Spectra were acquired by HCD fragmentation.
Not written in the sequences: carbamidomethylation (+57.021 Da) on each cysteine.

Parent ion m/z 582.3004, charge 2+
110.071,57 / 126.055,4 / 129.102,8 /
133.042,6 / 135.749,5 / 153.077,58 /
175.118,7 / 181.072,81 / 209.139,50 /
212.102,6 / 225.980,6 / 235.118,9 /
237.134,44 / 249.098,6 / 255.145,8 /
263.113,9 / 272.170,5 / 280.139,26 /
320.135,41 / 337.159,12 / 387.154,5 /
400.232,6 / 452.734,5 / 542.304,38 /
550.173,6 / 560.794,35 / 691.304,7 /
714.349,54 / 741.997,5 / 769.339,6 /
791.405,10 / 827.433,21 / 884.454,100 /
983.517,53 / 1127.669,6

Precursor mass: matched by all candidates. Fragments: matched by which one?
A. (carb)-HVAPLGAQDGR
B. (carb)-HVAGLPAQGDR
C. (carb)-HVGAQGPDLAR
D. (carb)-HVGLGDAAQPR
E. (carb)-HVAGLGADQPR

(D)
Tally of matched b and y ions: 5 for A, 5 for B, 7 for C, 11 for D and 7 for E.

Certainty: very strong
Interpreted peaks: imm(H) = 110.071; a1 = 153.077; y1 = 175.118; b1 = 181.072; y2-NH3 = 255.145; y2 = 272.170; b2 = 280.139; b3 = 337.159; y3 = 400.232; y5 = 542.304; y7 = 714.349; y8 = 827.433; y9 = 884.454; y10 = 983.517